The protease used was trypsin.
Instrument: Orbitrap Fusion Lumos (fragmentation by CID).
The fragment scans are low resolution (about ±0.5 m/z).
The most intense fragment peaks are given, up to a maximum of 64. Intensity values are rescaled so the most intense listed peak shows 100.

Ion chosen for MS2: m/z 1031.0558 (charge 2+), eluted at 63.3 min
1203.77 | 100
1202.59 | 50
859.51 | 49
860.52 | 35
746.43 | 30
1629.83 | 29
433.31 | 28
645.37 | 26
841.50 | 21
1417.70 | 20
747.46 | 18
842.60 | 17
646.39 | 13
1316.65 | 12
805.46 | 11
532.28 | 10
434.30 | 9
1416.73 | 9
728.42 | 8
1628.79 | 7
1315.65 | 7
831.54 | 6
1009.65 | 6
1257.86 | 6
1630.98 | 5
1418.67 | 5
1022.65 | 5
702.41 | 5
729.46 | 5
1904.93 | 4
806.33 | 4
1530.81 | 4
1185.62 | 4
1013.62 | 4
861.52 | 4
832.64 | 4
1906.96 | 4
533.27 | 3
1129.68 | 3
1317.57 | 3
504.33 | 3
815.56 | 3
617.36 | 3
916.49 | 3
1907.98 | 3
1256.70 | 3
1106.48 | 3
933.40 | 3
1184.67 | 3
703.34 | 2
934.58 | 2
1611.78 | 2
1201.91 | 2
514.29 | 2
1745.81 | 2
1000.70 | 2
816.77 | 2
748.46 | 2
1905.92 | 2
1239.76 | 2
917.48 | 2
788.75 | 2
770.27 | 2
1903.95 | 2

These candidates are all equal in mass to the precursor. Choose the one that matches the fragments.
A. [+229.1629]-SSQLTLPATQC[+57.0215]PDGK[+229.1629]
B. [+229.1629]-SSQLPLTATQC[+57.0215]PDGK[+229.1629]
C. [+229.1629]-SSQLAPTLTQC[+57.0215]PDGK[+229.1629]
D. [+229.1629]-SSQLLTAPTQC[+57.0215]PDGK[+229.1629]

A fits best.

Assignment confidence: 99%
Labelled peaks:
y(9) 1202.59
b(6) 859.51
b(5) 746.43
y(2) 433.31
y(4) or b(4) 645.37
b(6)-H2O 841.50
b(5) iso1 747.46
y(5) 805.46
b(3) 532.28
y(2) iso1 434.30
y(11) or b(11) 1416.73
b(5)-H2O 728.42
b(13) 1628.79
y(10) 1315.65
a(6) 831.54
b(8)-H2O 1009.65
y(5) iso1 806.33
y(9)-NH3 1185.62
b(3) iso1 533.27
a(3) 504.33
a(4) 617.36
y(6)-NH3 916.49
b(10) 1256.70
y(6) 933.40
y(9)-H2O 1184.67
b(13)-NH3 1611.78
b(3)-H2O 514.29
b(10)-NH3 1239.76
y(6)-NH3 iso1 917.48